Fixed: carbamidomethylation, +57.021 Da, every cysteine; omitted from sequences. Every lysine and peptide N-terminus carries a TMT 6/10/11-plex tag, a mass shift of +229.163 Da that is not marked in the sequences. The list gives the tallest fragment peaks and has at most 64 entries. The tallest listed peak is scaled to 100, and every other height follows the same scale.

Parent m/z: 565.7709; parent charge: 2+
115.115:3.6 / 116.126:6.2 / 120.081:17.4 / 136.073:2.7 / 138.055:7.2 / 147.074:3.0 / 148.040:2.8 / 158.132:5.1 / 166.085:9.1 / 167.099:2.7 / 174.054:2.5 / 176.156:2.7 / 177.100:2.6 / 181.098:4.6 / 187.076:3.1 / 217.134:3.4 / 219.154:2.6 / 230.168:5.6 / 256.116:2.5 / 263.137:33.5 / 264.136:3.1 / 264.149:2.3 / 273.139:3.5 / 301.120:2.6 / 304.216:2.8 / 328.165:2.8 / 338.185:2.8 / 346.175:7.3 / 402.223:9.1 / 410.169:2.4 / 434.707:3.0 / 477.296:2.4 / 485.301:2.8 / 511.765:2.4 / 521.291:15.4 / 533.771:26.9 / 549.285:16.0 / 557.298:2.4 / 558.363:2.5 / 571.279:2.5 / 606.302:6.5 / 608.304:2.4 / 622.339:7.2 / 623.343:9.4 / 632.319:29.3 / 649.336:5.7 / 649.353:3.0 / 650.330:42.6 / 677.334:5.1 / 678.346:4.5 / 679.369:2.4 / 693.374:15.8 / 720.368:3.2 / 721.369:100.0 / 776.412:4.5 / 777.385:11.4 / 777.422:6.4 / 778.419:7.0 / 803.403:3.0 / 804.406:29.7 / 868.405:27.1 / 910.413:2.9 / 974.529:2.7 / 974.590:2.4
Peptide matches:
* GDFTAM[Oxidation]PF (high, 99%)
Chemical formula: C49[13C]4H76N9[15N]O15S
Mass error: -3.9 ppm
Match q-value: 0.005
Source protein: Methyltransferase (HaLaN_18207, A0A699ZQI4)
Protein positions: 209-216
Measured neutral mass: 1129.527 Da
Peptide ends: one end was not made by the enzyme
Residues whose order the peaks leave open: G1-D2
Ions assigned:
* 120.081 = imm. F
* 166.085 = y1
* 230.168 = intact tag
* 263.137 = y2
* 346.175 = y3-CH4SO
* 402.223 = b2
* 410.169 = y3
* 521.291 = a3
* 533.771 = prec-CH4SO²⁺
* 549.285 = b3
* 622.339 = a4
* 632.319 = b4-H2O
* 650.330 = b4
* 693.374 = a5
* 721.369 = b5
* 804.406 = b6-CH4SO
* 868.405 = b6

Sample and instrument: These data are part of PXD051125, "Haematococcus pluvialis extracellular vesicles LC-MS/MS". Conditions of this sample: organism: Haematococcus pluvialis; material: extracellular vesicles from culture medium; treatment: high light (350 µmol/m2/s) and sodium acetate (45 mM) stress; extract: exosome protein extraction kit, tryptic peptides; method: TMT labelling, HPLC fractionation, LC-MS/MS. Digestion: trypsin.